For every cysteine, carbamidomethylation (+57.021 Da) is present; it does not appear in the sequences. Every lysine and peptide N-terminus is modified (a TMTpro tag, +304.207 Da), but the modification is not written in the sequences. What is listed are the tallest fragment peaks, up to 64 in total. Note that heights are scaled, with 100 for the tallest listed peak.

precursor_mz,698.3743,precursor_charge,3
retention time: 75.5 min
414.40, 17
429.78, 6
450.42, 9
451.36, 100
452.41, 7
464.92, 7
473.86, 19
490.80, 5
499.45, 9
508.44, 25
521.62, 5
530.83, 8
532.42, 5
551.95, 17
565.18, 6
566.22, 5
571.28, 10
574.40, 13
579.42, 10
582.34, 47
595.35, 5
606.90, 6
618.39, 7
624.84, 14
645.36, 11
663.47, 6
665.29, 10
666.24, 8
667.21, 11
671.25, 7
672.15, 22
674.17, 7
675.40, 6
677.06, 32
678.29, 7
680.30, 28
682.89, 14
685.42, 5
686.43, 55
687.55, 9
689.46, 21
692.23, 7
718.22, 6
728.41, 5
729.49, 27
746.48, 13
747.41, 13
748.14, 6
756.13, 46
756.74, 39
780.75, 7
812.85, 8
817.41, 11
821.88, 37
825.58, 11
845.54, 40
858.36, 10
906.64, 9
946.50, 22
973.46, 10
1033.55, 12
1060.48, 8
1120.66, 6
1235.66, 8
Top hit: NLLTVTSSDEM[+15.9949]MK (near certain)
Theoretical neutral mass: 2092.1041 Da; Intensity explained: 58%; From protein: DNA-dependent protein kinase catalytic subunit (PRKDC, P78527); Location: 869-881; Neutral mass: 2092.101 Da; Order taken from the database: N1-L2
Fragment assignments: 451.36 y1, 582.34 y2, 858.36 y4, 429.78 y4^2, 973.46 y5, 1060.48 y6, 530.83 y6^2, 574.40 y7^2, 624.84 y8^2, 532.42 b2, 645.36 b3, 746.48 b4, 845.54 b5, 946.50 b6, 473.86 b6^2, 1033.55 b7, 1120.66 b8, 1235.66 b9, 618.39 b9^2, 682.89 b10^2, 756.13 b11^2, 821.88 b12^2, 728.41 b4-H2O, 464.92 b6-H2O^2, 508.44 b7-H2O^2, 551.95 b8-H2O^2, 747.41 b11-H2O^2, 812.85 b12-H2O^2, 729.49 y3 or b4-NH3, 452.41 y1+i

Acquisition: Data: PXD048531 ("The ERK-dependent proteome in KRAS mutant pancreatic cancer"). Derived from Homo sapiens. Sample details: material: cultured cells; health: pancreatic ductal adenocarcinoma (KRAS mutant); extract: total peptides (global proteome); multiplexed conditions: SCH772984 1 uM vs vehicle (DMSO), 1 h and 24 h; fraction: 8. Digestion enzyme: trypsin. Acquired on Orbitrap Fusion Lumos with CID. Fragment tolerance: 0.5 m/z.